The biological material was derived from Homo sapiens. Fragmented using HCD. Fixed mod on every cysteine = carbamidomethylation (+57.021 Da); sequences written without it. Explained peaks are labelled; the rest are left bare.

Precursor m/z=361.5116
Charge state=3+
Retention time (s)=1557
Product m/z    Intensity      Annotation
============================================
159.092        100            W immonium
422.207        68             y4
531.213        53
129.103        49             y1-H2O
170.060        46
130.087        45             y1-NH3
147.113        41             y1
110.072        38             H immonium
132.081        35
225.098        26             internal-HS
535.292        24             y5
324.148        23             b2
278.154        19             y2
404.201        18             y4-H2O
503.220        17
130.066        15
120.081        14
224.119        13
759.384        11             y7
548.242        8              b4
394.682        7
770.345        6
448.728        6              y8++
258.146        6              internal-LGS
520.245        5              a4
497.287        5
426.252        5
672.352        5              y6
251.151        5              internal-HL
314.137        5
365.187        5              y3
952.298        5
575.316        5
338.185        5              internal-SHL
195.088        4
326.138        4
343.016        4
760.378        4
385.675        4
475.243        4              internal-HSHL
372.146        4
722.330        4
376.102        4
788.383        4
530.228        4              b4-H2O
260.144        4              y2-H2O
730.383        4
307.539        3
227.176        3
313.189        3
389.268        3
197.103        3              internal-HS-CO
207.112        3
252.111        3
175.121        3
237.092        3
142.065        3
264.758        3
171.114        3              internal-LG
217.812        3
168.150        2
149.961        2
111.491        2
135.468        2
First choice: WHSHLGSMK [99%]
Modified residues: none; Chemical formula: C48H71N15O12S; Precursor error: +0.2 ppm; Bonds covered: 8 of 8; Protein: Carboxypeptidase D (CPD, O75976); Location: 1158-1166; Taxon: Homo sapiens